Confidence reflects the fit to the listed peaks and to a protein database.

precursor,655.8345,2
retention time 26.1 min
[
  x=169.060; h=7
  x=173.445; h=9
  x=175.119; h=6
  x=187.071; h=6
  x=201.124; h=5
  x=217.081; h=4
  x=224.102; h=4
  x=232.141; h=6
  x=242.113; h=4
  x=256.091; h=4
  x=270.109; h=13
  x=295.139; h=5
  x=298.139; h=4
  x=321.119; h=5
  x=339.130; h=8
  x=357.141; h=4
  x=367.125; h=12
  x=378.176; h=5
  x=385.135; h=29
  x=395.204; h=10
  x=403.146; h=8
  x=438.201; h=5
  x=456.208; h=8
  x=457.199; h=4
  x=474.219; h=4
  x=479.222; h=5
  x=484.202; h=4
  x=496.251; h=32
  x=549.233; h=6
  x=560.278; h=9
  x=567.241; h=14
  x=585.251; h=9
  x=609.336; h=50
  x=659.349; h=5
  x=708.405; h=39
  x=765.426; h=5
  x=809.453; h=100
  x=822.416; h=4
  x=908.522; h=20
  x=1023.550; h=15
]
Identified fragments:
y7 809.45
y5 609.34
y6 708.41
y4 496.25
b4-H2O 385.14
y8 908.52
y9 1023.55
b3-H2O 270.11
y3 395.20
b6-H2O 585.25
b4 403.15
b2-H2O 169.06
y1 175.12
y2 232.14
b2 187.07
VT internal 201.12
y3-NH3 378.18
y4-NH3 479.22
TD internal 217.08
b5-H2O 484.20
Best candidate: EGTDVTVITYGR
Confidence: secure
Also possible: none
Formula: C56H91N15O21
Matched intensity: 75%
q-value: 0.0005
Measured neutral mass: 1309.654 Da

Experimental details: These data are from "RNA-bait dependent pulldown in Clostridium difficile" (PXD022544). The sample was obtained from Clostridioides difficile 630. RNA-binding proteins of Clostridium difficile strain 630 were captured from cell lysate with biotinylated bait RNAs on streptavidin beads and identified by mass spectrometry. The sample: strain: 630; material: cell lysate; extract: RNA-bait pull-down eluate (streptavidin beads). Proteolysis: trypsin. The fragmentation method was HCD, and the measurements were made on Orbitrap Fusion.